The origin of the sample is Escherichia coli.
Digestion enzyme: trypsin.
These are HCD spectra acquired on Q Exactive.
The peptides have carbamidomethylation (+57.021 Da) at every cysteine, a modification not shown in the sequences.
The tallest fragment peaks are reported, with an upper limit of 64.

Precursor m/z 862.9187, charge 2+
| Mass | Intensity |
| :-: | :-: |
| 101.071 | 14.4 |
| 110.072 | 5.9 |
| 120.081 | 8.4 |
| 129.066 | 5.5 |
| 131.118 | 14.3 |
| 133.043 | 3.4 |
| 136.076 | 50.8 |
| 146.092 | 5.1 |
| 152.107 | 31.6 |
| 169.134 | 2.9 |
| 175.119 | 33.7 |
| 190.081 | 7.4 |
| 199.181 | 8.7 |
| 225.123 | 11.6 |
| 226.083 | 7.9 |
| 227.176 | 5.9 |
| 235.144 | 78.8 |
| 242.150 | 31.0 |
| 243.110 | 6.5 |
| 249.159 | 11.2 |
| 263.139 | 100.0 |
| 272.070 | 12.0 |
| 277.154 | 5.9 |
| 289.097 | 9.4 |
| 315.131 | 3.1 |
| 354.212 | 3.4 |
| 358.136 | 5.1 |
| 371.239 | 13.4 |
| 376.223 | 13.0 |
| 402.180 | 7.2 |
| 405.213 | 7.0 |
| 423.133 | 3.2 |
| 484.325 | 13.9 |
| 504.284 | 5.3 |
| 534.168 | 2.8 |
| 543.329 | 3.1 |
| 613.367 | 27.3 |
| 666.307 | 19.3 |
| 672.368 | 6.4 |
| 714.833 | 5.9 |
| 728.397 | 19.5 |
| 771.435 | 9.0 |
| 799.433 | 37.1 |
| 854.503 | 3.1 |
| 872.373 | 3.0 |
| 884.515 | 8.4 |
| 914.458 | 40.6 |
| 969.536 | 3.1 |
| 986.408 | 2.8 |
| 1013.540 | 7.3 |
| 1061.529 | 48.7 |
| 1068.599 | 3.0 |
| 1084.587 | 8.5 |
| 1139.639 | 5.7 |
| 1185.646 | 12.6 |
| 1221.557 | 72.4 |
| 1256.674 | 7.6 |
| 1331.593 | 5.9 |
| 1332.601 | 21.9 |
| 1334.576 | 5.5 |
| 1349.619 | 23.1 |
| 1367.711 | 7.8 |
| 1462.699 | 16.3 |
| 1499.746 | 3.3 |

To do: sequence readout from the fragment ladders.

Given a precursor m/z of 862.9187 and a charge of 2+, the neutral mass equals 1723.823 Da.

In the y series, reading runs from the C-terminus and begins at water plus a proton (19.018):
y1 175.119: +156.101 = R
y? 371.239: +196.120 = a gap consistent with P + V
y? 484.325: +113.086 = L/I
y? 613.367: +129.042 = E
y? 728.397: +115.030 = D
y? 799.433: +71.036 = A
y? 914.458: +115.025 = D
y? 1061.529: +147.071 = F
y? 1221.557: +160.028 = C(+57.02)
y? 1349.619: +128.062 = Q
y? 1462.699: +113.080 = L/I
MH+ exceeds the last y ion by 262.13, corresponding to a gap consistent with V + Y

From a start of one proton (1.007), the b ions read from the N-terminal end:
b2 263.139: +262.132 = a gap consistent with V + Y
b3 376.223: +113.084 = L/I
b4 504.284: +128.061 = Q

So far the sequence reads (262.132 Da)LQCFDADEL(196.120 Da)R, with masses in place of the unread parts. I and L are not distinguished.

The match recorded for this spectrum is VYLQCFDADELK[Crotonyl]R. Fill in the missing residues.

- VY: calculated 262.132, observed 262.132
- K[Crotonyl]: calculated 196.121, observed 196.120
Whole peptide: calculated 1723.824 Da, measured 1723.823.

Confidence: 0.99
Fragment ions: 175.119 y1; 371.239 y2; 484.325 y3; 613.367 y4; 728.397 y5; 799.433 y6; 914.458 y7; 1061.529 y8; 1221.557 y9; 1349.619 y10; 1462.699 y11; 263.139 b2; 376.223 b3; 504.284 b4; 354.212 y2-NH3; 1332.601 y10-NH3; 666.307 y10-H2O^2; 235.144 a2; 242.150 internal LQ; 249.159 internal YL-CO; 277.154 internal YL; 289.097 internal QC; 402.180 internal LQC; 405.213 internal YLQ; 423.133 internal CFD; 101.071 immonium Q; 120.081 immonium F; 133.043 immonium C(cam); 136.076 immonium Y